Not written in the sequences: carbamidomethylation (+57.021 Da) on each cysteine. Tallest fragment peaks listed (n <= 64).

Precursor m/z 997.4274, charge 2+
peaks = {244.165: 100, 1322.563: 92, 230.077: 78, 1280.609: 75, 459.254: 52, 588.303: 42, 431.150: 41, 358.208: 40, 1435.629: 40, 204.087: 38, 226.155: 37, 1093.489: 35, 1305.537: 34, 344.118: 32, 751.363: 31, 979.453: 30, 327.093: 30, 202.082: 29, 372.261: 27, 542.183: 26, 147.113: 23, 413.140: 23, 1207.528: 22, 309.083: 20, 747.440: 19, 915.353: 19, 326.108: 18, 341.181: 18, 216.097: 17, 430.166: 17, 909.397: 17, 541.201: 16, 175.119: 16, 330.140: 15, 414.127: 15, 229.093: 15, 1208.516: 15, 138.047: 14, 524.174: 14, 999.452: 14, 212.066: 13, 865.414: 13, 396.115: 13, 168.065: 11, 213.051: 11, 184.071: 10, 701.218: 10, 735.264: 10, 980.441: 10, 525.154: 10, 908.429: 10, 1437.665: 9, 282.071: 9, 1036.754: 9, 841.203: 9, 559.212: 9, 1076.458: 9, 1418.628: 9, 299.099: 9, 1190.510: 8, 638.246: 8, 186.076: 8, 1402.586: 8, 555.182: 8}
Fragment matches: 147.113 -> y1, 244.165 -> y2, 358.208 -> y3, 459.254 -> y4, 588.303 -> y5, 751.363 -> y6, 865.414 -> y7, 979.453 -> y8, 1093.489 -> y9, 1207.528 -> y10, 1322.563 -> y11, 1435.629 -> y12, 230.077 -> b2, 344.118 -> b3, 431.150 -> b4, 559.212 -> b5, 226.155 -> y2-H2O, 341.181 -> y3-NH3, 1076.458 -> y9-NH3, 1190.510 -> y10-NH3, 1305.537 -> y11-NH3, 1418.628 -> y12-NH3, 212.066 -> b2-H2O, 213.051 -> b2-NH3, 326.108 -> b3-H2O, 327.093 -> b3-NH3, 413.140 -> b4-H2O, 414.127 -> b4-NH3, 541.201 -> b5-H2O, 542.183 -> b5-NH3, 202.082 -> a2, 216.097 -> int. SQ, 229.093 -> int. NN, 330.140 -> int. NSQ
Proposed sequence: NDNSQIDNNNNYETNPK
P(correct): 99%
Formula: C79H120N26O35; Theoretical neutral mass: 1992.8409 Da; Mass error: -0.3 ppm; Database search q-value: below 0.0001; Measured neutral mass: 1992.840 Da; Residues whose order the peaks leave open: N1-D2

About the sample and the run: organism=Schistosoma mansoni. Experimental condition: material: male posterior third (back end); time: adult, 45 days after mouse infection; sex: male. The peptides result from digestion with trypsin.